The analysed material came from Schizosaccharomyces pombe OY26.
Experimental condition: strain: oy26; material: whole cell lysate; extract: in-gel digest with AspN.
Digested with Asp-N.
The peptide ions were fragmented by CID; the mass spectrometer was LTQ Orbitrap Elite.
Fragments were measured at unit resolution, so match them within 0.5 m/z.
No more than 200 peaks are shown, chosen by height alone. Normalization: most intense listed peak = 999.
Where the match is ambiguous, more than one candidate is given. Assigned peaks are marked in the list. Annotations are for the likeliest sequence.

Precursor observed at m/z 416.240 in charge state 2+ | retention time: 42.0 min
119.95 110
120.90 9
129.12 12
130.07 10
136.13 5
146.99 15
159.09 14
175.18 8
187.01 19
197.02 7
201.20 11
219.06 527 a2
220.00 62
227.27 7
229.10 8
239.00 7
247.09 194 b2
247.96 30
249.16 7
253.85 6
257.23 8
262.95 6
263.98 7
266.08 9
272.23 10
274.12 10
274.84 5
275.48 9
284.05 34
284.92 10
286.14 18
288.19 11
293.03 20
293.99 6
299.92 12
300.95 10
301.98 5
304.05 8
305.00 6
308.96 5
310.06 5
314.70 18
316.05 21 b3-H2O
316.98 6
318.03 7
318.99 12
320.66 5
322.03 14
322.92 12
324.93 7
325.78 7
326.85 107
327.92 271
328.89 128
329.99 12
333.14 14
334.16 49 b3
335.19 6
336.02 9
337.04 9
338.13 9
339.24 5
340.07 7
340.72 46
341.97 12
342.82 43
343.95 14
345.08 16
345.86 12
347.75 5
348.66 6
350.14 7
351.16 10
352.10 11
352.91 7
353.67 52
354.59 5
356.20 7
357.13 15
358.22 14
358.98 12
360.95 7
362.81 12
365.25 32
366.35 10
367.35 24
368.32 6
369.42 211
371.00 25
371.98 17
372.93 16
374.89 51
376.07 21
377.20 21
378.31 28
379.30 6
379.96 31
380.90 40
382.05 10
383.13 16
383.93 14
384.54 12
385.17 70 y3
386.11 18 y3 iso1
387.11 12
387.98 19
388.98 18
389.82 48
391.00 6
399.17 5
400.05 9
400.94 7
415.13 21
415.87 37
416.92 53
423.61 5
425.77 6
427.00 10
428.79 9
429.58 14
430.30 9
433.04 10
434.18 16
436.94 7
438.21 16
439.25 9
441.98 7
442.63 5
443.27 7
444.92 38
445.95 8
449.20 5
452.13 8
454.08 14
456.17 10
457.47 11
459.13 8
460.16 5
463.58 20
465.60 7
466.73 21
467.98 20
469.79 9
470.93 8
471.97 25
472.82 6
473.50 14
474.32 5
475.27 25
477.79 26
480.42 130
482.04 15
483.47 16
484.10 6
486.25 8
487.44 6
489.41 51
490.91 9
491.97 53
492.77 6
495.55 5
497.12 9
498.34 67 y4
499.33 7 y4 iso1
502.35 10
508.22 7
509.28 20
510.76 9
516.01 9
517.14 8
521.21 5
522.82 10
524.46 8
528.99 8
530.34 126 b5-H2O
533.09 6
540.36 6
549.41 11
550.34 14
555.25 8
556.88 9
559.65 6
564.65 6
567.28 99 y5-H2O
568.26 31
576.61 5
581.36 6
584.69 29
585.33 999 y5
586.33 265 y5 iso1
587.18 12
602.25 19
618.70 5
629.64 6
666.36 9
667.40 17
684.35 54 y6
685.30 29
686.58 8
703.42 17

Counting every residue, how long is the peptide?
A total of 7 residues.

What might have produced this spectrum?
FVSLTHK
How sure: 99%
Could also be: nothing close

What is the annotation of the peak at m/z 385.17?
At m/z 385.17 the ion is y3, which denotes the last 3 residues (THK), charge 1+.